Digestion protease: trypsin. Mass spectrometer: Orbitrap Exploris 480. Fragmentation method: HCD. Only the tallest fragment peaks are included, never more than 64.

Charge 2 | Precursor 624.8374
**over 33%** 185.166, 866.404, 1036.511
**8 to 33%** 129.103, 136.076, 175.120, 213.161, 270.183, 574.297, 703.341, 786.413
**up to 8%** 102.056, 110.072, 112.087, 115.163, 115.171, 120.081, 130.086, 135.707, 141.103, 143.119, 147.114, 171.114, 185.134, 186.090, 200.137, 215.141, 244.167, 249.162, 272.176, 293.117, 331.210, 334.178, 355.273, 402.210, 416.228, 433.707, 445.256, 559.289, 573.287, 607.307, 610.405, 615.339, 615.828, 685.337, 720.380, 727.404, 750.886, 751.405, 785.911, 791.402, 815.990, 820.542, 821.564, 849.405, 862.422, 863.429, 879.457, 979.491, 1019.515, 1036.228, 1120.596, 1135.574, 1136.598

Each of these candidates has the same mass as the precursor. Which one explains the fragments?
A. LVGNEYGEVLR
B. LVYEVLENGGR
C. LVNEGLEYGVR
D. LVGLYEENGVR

D (LVGLYEENGVR).

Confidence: firm, 99%
Fragment annotation: 102.06 is immonium E | 112.09 is immonium R-NH3 | 136.08 is immonium Y | 143.12 is int GL-CO | 171.11 is int GL | 175.12 is y1+ | 185.17 is a2+ | 213.16 is b2+ | 270.18 is b3+ | 293.12 is int YE | 331.21 is y3+ | 334.18 is int GLY | 433.71 is y7++ | 445.26 is y4+ | 559.29 is y10-H2O++ | 574.30 is y5+ | 615.83 is precursor-H2O++ | 703.34 is y6+ | 786.41 is b7-H2O+ | 866.40 is y7+ | 979.49 is y8+ | 1036.51 is y9+ | 1135.57 is y10+